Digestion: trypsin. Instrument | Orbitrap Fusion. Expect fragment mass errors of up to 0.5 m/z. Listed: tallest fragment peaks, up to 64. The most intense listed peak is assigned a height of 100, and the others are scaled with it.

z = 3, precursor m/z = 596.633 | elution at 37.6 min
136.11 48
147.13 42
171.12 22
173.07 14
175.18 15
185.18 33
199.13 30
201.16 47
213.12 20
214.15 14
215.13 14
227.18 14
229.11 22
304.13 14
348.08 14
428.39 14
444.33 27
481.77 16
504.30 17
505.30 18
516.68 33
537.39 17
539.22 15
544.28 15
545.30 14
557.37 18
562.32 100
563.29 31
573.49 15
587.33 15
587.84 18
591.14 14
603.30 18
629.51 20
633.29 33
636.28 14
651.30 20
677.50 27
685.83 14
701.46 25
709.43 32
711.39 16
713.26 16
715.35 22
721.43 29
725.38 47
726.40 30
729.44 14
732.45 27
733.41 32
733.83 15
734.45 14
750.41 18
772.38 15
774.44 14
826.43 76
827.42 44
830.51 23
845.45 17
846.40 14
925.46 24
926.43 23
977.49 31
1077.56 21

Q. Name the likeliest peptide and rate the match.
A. VEGTYTVIVTYGSENR [almost certain]

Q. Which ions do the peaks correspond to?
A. 136.11 is immonium Y | 175.18 is y1 | 201.16 is a2 | 229.11 is b2 | 481.77 is b9(2+) | 505.30 is y4 | 544.28 is y5-H2O | 562.32 is y5 | 563.29 is y5 13C | 633.29 is b6-H2O or b12-H2O(2+) | 651.30 is b6 | 685.83 is b13(2+) | 701.46 is y12(2+) | 725.38 is y6 | 732.45 is b7-H2O | 750.41 is b7 or b14(2+) | 826.43 is y7 | 827.42 is y7 13C | 925.46 is y8

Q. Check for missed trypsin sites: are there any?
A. No missed sites.

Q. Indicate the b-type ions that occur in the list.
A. b2, b6, b9 and b13.